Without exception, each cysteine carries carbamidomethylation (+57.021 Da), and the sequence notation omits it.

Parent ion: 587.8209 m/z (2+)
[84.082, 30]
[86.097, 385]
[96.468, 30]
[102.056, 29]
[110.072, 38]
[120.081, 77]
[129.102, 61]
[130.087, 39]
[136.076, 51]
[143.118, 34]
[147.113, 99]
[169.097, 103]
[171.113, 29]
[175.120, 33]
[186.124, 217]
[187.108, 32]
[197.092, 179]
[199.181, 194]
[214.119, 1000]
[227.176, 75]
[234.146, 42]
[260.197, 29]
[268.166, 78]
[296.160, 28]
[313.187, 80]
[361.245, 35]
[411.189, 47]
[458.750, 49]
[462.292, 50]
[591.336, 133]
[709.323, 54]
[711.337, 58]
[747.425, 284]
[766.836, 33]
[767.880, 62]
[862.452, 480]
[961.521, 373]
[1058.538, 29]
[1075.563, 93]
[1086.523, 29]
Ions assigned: imm(K-NH3) = 84.082 | imm(L/I) = 86.097 | imm(E) = 102.056 | y1-H2O = 129.102 | y1-NH3 = 130.087 | y1 = 147.113 | a2 = 186.124 | b2-NH3 = 197.092 | b2 = 214.119 | y2 = 260.197 | b3-NH3 = 296.160 | b3 = 313.187 | y3 = 361.245 | b4-NH3 = 411.189 | y4 = 462.292 | y5 = 591.336 | y7 = 747.425 | y8 = 862.452 | y9 = 961.521 | y10-NH3 = 1058.538 | y10 = 1075.563
Interpretation: VNVDGVETTIK (confident)
Molecular formula: C50H87N13O19 | Mass error: +2.7 ppm | Explained intensity: 77% | Backbone bonds with an ion: 9 of 10 | Protein match: Cytoplasmic aconitate hydratase (WBGene00108253, A0A2A6D1A6) | Position in protein: 409-419 | Species: Pristionchus pacificus | Neutral mass: 1173.627 Da

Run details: The study covers Caenorhabditis briggsae and Pristionchus pacificus. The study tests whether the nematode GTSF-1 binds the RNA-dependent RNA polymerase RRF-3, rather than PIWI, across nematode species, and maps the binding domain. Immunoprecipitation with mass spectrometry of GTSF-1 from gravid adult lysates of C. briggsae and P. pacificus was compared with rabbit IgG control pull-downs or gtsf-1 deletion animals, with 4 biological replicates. Recorded for this sample: material: whole animals (gravid adults); genotype: wild type; treatment: IgG control (rabbit IgG); time: adult; extract: immunoprecipitation. The protein sample was treated with trypsin for digestion. Instrument: Q Exactive Plus; fragmentation: HCD.